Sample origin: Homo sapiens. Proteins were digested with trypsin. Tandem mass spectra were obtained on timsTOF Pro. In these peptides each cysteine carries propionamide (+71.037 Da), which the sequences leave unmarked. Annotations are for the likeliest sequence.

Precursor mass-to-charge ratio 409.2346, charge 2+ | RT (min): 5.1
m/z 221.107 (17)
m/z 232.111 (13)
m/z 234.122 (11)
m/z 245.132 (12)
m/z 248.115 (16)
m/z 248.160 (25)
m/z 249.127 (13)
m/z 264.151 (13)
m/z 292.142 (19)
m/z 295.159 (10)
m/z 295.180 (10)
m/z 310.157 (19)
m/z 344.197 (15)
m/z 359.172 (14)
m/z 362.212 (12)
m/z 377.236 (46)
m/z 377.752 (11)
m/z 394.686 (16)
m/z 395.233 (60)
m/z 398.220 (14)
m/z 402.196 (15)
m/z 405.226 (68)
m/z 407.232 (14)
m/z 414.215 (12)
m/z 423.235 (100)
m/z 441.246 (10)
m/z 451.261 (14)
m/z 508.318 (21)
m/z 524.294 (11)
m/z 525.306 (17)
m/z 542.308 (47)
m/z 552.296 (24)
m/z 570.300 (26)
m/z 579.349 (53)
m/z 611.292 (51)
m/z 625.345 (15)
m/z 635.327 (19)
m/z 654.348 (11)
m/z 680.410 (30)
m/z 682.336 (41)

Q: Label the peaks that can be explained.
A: 423.235 is b4, 405.226 is b4-H2O, 395.233 is y3, 579.349 is y5, 542.308 is a5, 680.410 is y6, 570.300 is b5, 248.160 is y2, 552.296 is b5-H2O, 508.318 is y4, 310.157 is b3, 292.142 is b3-H2O, 221.107 is b2-H2O, 344.197 is internal-LFT-H2O, 249.127 is internal-FT, 362.212 is internal-LFT

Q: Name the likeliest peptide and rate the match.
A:
#1 HTALFTK	almost certain

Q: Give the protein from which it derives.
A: Phosphatidylinositol 3,4,5-trisphosphate-dependent Rac exchanger 1 protein (PREX1, Q8TCU6), residues 1464 to 1470.

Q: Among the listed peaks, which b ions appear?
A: b3, b4 and b5.

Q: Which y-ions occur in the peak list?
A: y2, y3, y4, y5 and y6.